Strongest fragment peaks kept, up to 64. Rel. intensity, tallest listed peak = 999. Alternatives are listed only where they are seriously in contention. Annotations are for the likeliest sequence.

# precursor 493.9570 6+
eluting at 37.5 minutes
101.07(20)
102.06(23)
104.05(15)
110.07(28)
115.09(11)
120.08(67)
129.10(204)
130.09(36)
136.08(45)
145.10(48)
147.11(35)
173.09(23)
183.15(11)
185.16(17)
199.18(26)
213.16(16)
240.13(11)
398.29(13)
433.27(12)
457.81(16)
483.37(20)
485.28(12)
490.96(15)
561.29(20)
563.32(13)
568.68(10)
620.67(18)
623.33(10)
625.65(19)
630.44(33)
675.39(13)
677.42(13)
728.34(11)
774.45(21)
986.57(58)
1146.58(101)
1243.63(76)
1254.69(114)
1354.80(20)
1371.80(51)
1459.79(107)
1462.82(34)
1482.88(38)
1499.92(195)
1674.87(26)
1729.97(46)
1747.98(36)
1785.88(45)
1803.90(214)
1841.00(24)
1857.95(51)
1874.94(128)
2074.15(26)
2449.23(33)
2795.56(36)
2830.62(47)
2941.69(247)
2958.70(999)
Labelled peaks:
147.11	y1
1499.92	y12
1729.97	y14
2074.15	y17
398.29	b3
1459.79	b12
129.10	y1-H2O
130.09	y1-NH3
1482.88	y12-NH3
1841.00	y15-H2O
2795.56	b23-NH3
490.96	prec-H2O^6+
2958.70	prec
101.07	Q immonium
102.06	E immonium
120.08	F immonium
136.08	Y immonium
Potential peptides:
1. IRKLFNLSKEDDVRQYVVRKPLNK (toss-up)

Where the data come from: The sample derives from Mus musculus. Peptidomics of mouse enteroendocrine cells (FACS-purified NeuroD1/YFP-positive cells), gastrointestinal tissue and primary intestinal culture supernatants to identify novel gut-derived peptides. Designs include regional comparison along the gut, basal versus forskolin/IBMX/glucose-stimulated secretion, and lean versus high fat diet-fed mice. Selected candidate peptides were then tested in vivo for effects on glucose tolerance. FACS-sorted cells or tissue homogenised in 6 M guanidine HCl, 80% acetonitrile precipitation, HLB µElution SPE, reduction and alkylation; nano-flow LC-MS/MS on Q Exactive Plus, data-dependent acquisition, PEAKS identification. Data were acquired on peptides that had not been treated with a protease.